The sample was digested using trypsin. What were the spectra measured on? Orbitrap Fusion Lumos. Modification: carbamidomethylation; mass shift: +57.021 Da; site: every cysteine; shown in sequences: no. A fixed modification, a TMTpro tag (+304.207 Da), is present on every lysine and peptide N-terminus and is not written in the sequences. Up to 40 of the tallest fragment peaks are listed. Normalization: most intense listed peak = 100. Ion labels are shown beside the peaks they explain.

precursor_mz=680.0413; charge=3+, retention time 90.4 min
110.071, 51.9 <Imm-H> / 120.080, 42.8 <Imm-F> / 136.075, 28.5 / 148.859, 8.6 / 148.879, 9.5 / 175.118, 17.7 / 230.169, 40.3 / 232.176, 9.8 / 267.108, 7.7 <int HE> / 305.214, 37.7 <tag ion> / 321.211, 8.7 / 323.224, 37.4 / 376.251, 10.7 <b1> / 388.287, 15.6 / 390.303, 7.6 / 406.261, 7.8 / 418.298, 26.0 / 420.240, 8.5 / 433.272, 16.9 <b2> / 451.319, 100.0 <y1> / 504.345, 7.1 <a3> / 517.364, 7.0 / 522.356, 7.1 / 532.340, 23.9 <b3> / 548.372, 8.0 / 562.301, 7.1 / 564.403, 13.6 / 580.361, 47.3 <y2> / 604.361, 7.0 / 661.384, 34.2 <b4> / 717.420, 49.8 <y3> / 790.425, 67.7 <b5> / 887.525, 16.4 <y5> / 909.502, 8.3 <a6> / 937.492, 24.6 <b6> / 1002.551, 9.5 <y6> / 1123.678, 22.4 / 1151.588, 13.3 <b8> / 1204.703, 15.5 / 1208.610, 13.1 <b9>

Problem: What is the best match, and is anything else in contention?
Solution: AGVEEFVDGLHEK (confidence 99%)

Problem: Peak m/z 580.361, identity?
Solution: At m/z 580.361 the ion is y2, which denotes the last 2 residues (EK), charge 1+.

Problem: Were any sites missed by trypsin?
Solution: The peptide contains none.

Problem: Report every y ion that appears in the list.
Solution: y1, y2, y3, y5 and y6.

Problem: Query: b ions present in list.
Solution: b1, b2, b3, b4, b5, b6, b8 and b9.